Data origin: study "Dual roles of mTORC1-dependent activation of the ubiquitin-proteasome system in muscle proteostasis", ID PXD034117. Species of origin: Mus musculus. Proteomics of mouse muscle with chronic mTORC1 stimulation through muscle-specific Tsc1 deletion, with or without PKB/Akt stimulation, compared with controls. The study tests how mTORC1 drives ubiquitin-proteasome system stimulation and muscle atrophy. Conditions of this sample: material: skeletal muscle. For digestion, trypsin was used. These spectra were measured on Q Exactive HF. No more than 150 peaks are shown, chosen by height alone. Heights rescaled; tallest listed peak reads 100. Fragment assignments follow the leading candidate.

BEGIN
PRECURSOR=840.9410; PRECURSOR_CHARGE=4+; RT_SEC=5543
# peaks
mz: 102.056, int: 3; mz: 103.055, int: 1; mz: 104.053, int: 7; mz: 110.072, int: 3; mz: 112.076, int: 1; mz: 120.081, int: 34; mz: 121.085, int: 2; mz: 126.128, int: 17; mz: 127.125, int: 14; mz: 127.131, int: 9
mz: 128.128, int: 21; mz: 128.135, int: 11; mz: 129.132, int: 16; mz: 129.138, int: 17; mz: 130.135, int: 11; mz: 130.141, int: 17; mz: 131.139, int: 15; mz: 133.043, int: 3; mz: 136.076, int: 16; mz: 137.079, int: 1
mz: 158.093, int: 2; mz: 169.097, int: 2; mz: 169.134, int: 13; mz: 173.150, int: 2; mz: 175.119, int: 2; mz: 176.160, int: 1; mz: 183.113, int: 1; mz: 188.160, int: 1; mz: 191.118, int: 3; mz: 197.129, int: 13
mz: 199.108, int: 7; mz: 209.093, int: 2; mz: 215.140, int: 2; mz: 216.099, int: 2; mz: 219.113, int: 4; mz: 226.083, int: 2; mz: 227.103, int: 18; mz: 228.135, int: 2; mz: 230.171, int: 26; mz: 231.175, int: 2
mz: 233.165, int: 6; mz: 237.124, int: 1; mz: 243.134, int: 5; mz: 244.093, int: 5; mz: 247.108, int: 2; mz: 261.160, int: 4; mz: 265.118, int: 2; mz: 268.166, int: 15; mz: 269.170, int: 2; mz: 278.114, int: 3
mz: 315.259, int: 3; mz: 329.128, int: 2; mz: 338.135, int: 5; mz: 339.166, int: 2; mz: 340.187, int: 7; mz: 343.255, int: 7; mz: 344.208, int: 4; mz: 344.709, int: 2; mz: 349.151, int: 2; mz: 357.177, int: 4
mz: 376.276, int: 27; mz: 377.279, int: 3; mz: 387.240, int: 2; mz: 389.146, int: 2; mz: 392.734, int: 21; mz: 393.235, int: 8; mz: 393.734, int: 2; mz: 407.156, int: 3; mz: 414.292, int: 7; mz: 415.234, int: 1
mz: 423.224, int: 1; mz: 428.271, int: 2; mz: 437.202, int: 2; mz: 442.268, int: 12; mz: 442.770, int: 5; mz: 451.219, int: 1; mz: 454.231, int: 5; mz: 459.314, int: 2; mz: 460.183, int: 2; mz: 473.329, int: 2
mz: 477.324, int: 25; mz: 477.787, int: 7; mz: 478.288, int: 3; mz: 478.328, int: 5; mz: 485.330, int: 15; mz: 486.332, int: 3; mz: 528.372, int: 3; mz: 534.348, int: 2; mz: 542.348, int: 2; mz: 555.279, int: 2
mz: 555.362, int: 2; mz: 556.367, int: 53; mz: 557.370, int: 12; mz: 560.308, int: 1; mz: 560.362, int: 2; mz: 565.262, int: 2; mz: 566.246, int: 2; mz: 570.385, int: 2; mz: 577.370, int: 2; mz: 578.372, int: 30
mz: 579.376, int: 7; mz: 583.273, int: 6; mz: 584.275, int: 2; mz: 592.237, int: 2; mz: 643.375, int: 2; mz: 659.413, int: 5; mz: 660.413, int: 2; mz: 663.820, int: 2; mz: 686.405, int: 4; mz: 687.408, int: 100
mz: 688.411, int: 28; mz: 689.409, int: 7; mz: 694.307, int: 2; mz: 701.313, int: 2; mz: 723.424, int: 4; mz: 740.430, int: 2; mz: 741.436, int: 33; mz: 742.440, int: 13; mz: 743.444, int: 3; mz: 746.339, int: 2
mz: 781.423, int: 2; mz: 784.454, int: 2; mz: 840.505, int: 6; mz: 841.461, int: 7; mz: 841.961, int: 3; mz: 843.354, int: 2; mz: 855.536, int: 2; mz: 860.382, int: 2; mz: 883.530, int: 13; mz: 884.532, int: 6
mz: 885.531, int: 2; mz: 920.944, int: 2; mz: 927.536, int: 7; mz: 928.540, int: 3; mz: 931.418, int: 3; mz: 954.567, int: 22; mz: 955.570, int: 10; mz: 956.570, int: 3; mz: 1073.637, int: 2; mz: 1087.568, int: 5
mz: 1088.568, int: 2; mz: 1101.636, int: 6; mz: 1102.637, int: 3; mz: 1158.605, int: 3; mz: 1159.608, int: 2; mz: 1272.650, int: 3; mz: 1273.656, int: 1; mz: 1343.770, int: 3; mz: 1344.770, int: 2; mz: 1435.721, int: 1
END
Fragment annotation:
m/z 102.056: E immonium
m/z 104.053: M immonium
m/z 120.081: F immonium
m/z 121.085: F immonium isotope
m/z 126.128: reporter
m/z 127.125: reporter
m/z 127.131: reporter
m/z 128.128: reporter
m/z 128.135: reporter
m/z 129.132: reporter
m/z 129.138: reporter
m/z 130.135: reporter
m/z 130.141: reporter
m/z 131.139: reporter
m/z 133.043: C(cam) immonium
m/z 136.076: Y immonium
m/z 137.079: Y immonium isotope
m/z 169.134: internal PV-CO
m/z 191.118: internal AF-CO
m/z 197.129: internal PV
m/z 199.108: internal EP-CO
m/z 209.093: internal EP-H2O
m/z 215.140: internal LE-CO
m/z 216.099: internal NE-CO
m/z 219.113: internal AF
m/z 226.083: internal NE-H2O
m/z 227.103: internal EP
m/z 228.135: internal LN
m/z 230.171: whole tag
m/z 231.175: whole tag isotope
m/z 233.165: internal FL-CO
m/z 237.124: internal YT-CO
m/z 243.134: internal LE
m/z 244.093: internal NE
m/z 247.108: internal YT-H2O
m/z 261.160: internal FL
m/z 265.118: internal YT
m/z 268.166: internal PVA
m/z 269.170: internal PVA isotope
m/z 278.114: internal YN
m/z 315.259: a1
m/z 339.166: internal ELN-H2O
m/z 340.187: internal LEP
m/z 343.255: b1
m/z 349.151: internal YNA
m/z 357.177: internal ELN
m/z 376.276: y1
m/z 377.279: y1 isotope
m/z 389.146: internal NEY-H2O
m/z 407.156: internal NEY
m/z 414.292: b2
m/z 415.234: internal PVAF
m/z 451.219: internal SVYT
m/z 454.231: internal PELN
m/z 459.314: y2-H2O
m/z 477.324: y2
m/z 478.328: y2 isotope
m/z 485.330: b3
m/z 486.332: b3 isotope
m/z 528.372: a4
m/z 556.367: b4
m/z 557.370: b4 isotope
m/z 560.362: y3-H2O
m/z 578.372: y3
m/z 579.376: y3 isotope
m/z 583.273: internal PELNE
m/z 584.275: internal PELNE isotope
m/z 659.413: a5
m/z 660.413: a5 isotope
m/z 687.408: b5
m/z 688.411: b5 isotope
m/z 689.409: b5 2nd isotope
m/z 723.424: y4-H2O
m/z 741.436: y4
m/z 742.440: y4 isotope
m/z 743.444: y4 2nd isotope
m/z 746.339: internal PELNEY
m/z 784.454: b6
m/z 855.536: a7
m/z 883.530: b7
m/z 884.532: b7 isotope
m/z 885.531: b7 2nd isotope
m/z 927.536: y6
m/z 928.540: y6 isotope
m/z 954.567: b8
m/z 955.570: b8 isotope
m/z 956.570: b8 2nd isotope
m/z 1073.637: a9
m/z 1087.568: y7
m/z 1088.568: y7 isotope
m/z 1101.636: b9
m/z 1102.637: b9 isotope
m/z 1158.605: y8
m/z 1159.608: y8 isotope
m/z 1272.650: y9
m/z 1273.656: y9 isotope
m/z 1343.770: b11
m/z 1344.770: b11 isotope
m/z 1435.721: y10
Leading candidate: (+229.16)-LAAAMPVAFLEPELNEYNAC(+57.02)SVYTTK(+229.16) - high
Chemical formula: C146[13C]8H240N32[15N]2O45S2
Monoisotopic mass: 3359.7187 Da
Mass error: +4.8 ppm
Explained intensity: 85%
Cleavages seen: 19 of 25
Source protein: Ryanodine receptor 1 (Ryr1, E9PZQ0)
Protein's organism: Mus musculus
Measured neutral mass: 3359.735 Da